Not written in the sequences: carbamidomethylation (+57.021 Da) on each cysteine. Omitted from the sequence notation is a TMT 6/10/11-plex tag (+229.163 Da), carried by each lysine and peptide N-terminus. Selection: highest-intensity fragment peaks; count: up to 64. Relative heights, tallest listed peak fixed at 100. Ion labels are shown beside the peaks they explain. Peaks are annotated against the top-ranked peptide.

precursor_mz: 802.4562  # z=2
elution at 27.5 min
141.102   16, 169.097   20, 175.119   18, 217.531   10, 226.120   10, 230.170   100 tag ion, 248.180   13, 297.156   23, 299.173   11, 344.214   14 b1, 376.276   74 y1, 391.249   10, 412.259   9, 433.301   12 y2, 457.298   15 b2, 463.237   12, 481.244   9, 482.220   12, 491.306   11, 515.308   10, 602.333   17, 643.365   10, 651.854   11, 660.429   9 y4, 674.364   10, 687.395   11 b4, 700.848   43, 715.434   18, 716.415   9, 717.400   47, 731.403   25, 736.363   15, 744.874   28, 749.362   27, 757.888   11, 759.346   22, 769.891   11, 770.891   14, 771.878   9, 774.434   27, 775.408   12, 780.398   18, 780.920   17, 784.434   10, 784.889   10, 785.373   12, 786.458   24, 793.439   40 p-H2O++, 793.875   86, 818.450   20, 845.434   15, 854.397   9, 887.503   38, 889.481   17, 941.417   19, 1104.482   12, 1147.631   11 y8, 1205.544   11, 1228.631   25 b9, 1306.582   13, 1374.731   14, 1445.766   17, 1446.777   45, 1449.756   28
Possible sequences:
  NITEQENLGK: near certain
Chemical formula: C63[13C]8H120N16[15N]2O23; Backbone bonds with an ion: 6 of 9; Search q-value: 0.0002; Source protein: Intraflagellar transport protein 81 homolog (Ift81, P83829); Protein positions: 606-615; Taxon: Rattus norvegicus; Neutral mass: 1602.898 Da; Residues whose order the peaks leave open: T3-E4, Q5-E6, N7-L8

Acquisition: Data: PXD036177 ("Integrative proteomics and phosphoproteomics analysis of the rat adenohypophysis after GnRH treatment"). The biological source of the sample is Rattus norvegicus. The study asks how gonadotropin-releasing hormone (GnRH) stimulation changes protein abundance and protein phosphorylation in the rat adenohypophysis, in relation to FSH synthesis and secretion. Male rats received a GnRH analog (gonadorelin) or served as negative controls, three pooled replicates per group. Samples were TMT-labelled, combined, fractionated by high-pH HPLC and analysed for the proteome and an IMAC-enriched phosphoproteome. The sample: material: adenohypophysis; multiplexed conditions: negative control and GnRH (gonadorelin) treated. Peptides were produced with trypsin as the protease. Tandem mass spectra were obtained on Q Exactive HF by means of HCD fragmentation.